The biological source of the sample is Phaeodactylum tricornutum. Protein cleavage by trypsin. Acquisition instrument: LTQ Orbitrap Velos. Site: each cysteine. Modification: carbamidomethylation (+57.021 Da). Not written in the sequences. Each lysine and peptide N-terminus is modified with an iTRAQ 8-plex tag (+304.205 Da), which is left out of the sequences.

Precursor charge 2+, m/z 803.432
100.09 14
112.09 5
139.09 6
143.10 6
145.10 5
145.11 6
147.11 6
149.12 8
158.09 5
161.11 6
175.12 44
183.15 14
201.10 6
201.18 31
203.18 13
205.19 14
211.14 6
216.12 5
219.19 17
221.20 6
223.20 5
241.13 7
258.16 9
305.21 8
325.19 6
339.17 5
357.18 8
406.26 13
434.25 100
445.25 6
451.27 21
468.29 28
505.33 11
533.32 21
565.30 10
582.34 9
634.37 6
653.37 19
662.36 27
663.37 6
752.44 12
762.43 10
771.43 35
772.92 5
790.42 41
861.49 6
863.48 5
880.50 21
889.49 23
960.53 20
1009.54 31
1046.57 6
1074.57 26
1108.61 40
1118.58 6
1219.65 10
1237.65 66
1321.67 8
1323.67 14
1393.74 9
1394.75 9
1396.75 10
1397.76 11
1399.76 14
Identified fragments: 112.09: immonium R-NH3, 158.09: y1-NH3, 175.12: y1, 258.16: y2-CH4SO, 325.19: NPI internal, 406.26: a1, 434.25: b1, 468.29: y4-CH4SO, 505.33: a2, 533.32: b2, 634.37: a3, 653.37: y6-CH4SO, 662.36: b3, 752.44: y7-CH4SO, 762.43: a4, 771.43: prec-CH4SO++, 790.42: b4, 861.49: a5, 880.50: y8-CH4SO, 889.49: b5, 960.53: b6, 1009.54: y9-CH4SO, 1046.57: a7, 1074.57: b7, 1108.61: y10-CH4SO
Peptide matches: {"EVEQVANPIM[Oxidation]R": "near certain, 99%"}
Monoisotopic mass: 1604.8499 Da | Explained intensity: 57% | Bond coverage: 8 of 10 | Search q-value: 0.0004 | Species: Phaeodactylum tricornutum | Neutral mass: 1604.849 Da | Residues the ladder does not order: P8-M10